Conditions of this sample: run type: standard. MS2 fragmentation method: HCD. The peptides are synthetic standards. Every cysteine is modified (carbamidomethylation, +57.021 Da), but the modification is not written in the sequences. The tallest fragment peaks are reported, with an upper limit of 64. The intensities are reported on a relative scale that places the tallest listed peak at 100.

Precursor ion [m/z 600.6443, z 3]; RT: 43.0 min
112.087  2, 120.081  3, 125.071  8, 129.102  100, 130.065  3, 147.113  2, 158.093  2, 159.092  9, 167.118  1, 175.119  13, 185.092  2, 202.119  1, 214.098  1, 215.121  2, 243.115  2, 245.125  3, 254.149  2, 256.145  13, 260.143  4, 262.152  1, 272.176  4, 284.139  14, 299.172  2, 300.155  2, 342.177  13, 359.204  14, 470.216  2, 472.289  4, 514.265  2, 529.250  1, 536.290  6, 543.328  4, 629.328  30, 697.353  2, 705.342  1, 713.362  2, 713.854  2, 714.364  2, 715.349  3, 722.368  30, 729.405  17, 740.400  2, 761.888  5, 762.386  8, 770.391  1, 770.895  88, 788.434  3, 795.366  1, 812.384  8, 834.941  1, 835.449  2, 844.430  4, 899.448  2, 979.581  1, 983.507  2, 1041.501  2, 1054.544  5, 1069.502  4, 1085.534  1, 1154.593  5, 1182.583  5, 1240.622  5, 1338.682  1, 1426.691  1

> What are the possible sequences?
MKPWWARDWALPSR (99%)

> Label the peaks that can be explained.
175.119 y1, 262.152 y2, 359.204 y3, 472.289 y4, 543.328 y5, 729.405 y6, 844.430 y7, 536.290 y9^2, 629.328 y10^2, 722.368 y11^2, 770.895 y12^2, 514.265 y12^3, 834.941 y13^2, 260.143 b2, 158.093 y1-NH3, 245.125 y2-NH3, 342.177 y3-NH3, 983.507 y8-NH3, 1054.544 y9-NH3, 1240.622 y10-NH3, 1426.691 y11-NH3, 713.362 y11-H2O^2, 713.854 y11-NH3^2, 761.888 y12-H2O^2, 762.386 y12-NH3^2, 243.115 b2-NH3, 185.092 PS internal, 256.145 PW-CO internal, 284.139 PW internal, 470.216 PWW internal, 529.250 WARD internal, 697.353 PWWAR internal, 812.384 PWWARD internal, 112.087 imm(R-NH3), 159.092 imm(W), 835.449 y13^2+i